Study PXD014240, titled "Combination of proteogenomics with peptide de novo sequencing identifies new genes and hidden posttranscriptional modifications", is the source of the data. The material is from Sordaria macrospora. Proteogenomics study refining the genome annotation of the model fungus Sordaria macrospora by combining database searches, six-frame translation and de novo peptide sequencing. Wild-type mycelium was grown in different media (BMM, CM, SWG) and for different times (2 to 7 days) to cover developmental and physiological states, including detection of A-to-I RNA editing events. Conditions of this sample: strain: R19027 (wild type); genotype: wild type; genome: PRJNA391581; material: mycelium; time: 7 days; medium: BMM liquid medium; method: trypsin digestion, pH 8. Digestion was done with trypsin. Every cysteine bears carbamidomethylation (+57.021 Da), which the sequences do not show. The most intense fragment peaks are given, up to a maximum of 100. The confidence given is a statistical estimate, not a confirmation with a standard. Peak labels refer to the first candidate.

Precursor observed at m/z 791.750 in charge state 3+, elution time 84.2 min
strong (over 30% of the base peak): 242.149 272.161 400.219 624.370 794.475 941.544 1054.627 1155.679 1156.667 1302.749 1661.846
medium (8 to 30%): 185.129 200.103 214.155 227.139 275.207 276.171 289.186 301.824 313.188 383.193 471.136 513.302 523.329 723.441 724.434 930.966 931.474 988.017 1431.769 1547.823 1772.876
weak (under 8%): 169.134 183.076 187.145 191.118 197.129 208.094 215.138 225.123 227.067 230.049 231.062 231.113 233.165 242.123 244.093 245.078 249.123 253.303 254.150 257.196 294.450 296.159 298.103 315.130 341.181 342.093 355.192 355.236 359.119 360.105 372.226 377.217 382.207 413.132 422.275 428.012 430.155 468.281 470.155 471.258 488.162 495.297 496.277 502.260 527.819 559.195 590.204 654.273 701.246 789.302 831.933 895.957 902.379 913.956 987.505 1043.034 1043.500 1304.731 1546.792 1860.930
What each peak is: y8 = 941.544 | internal LQ = 242.149 | y7 = 794.475 | y5 = 624.370 | b3 = 272.161 | y9 = 1054.627 | y11 = 1302.749 | y10 = 1155.679 | b4 = 400.219 | y14 = 1661.846 | y6 = 723.441 | y15-NH3 = 1772.876 | y4 = 523.329 | internal AQ = 200.103 | internal ALQ = 313.188 | internal LQ-CO = 214.155 | y12 = 1431.769 | y2 = 275.207 | b5 = 513.302 | b4-NH3 = 383.193 | internal AL = 185.129 | internal FK = 276.171 | y16 2+ = 930.966 | internal QDD = 359.119 | internal QD = 244.093 | internal DDE = 360.105 | internal TL-H2O = 197.129 | internal AQD = 315.130 | b3-H2O = 254.150 | b4-H2O = 382.207 | internal AQDD = 430.155 | y13 = 1546.792 | internal LQI = 355.236 | y17 2+ = 987.505 | y3 = 422.275 | internal DDE-H2O = 342.093 | internal FT = 249.123 | b5-NH3 = 496.277 | y16 = 1860.930 | internal FT-H2O = 231.113 | internal QDDE = 488.162 | internal DD = 231.062 | a4 = 372.226 | y18-NH3 2+ = 1043.034 | internal TL-CO = 187.145 | b5-H2O = 495.297 | y9 2+ = 527.819 | internal DE = 245.078 | internal TL = 215.138 | internal DE-H2O = 227.067 | internal TFK = 377.217 | y2-H2O = 257.196
Match: SALQIAQDDEFTLFAVTTFKK (99%)
Mods: none
Monoisotopic mass: 2372.2264 Da
Explained intensity: 76%
Backbone bonds with an ion: 16 of 20
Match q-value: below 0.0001